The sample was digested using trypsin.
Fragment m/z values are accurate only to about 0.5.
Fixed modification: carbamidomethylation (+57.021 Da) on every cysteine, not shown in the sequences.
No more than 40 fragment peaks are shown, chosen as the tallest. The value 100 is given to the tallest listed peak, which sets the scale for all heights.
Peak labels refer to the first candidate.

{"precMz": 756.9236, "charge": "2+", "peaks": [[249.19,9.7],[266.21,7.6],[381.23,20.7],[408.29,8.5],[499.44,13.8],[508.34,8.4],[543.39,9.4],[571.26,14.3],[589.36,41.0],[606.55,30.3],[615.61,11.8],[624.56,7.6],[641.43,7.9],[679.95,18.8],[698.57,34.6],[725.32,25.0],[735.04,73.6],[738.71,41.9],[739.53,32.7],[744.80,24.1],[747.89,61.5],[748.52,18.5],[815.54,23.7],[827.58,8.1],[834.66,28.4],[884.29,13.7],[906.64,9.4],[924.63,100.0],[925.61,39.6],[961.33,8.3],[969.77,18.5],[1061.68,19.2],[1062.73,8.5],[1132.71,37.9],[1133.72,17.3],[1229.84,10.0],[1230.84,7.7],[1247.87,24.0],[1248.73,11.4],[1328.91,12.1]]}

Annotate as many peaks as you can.
* 249.19 = b2-NH3
* 381.23 = b3
* 408.29 = b7++
* 508.34 = b9++
* 571.26 = b5-H2O
* 589.36 = b5
* 615.61 = b11++ or y11-H2O++
* 624.56 = y11++
* 698.57 = y6
* 747.89 = precursor-H2O++
* 815.54 = b7
* 827.58 = y7
* 906.64 = y8-H2O
* 924.63 = y8
* 925.61 = y8 13C
* 1061.68 = y9
* 1062.73 = y9 13C
* 1132.71 = y10
* 1133.72 = y10 13C
* 1229.84 = b11
* 1230.84 = b11 13C
* 1247.87 = y11
* 1248.73 = y11 13C
* 1328.91 = b12

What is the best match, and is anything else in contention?
  VR[Label:13C(6)15N(4)]DAHPEVTLTVR[Label:13C(6)15N(4)] [99%]

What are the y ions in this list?
y6, y7, y8, y9, y10 and y11.